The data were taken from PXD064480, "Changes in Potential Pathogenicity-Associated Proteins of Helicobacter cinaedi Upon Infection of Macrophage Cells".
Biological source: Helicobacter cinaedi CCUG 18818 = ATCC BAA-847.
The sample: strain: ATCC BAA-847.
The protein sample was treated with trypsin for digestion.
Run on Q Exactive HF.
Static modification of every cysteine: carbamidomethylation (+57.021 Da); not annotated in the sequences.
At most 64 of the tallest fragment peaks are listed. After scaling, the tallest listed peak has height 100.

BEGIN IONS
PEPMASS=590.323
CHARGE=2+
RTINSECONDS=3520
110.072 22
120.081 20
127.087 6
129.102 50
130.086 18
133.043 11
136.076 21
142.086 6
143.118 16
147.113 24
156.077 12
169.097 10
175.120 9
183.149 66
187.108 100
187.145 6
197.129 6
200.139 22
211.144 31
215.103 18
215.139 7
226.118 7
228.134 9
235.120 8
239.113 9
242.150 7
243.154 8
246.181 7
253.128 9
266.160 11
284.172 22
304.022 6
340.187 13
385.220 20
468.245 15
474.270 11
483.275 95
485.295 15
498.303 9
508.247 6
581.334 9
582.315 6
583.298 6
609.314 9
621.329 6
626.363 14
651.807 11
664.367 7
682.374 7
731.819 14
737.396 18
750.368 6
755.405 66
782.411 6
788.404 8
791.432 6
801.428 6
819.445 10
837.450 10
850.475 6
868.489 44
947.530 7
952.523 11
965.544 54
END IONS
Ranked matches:
#1 DVPLEQITHK (99%)
PTMs: none; Elemental formula: C52H86N14O17; Bond coverage: 8 of 9; Protein: Tetratricopeptide repeat protein (HCBAA847_0160, A0AAI8MKK9); Position in protein: 269-278; Neutral mass: 1178.631 Da
Ions assigned: 187.11 a2 | 483.28 y8++ | 755.41 y6 | 183.15 PL-CO internal | 965.54 y8 | 129.10 y1-H2O | 868.49 y7 | 211.14 PL internal | 147.11 y1 | 284.17 y2 | 110.07 immonium H | 385.22 y3 | 215.10 b2 | 737.40 y6-H2O | 130.09 y1-NH3 | 468.25 PLEQ internal | 626.36 y5 | 340.19 PLE internal | 266.16 y2-H2O | 474.27 y8-H2O++ | 239.11 TH internal | 581.33 PLEQI internal | 498.30 y4 | 215.14 IT internal | 947.53 y8-H2O | 682.37 PLEQIT internal | 242.15 QI internal | 197.13 VP internal | 850.48 y7-H2O | 187.15 IT-CO internal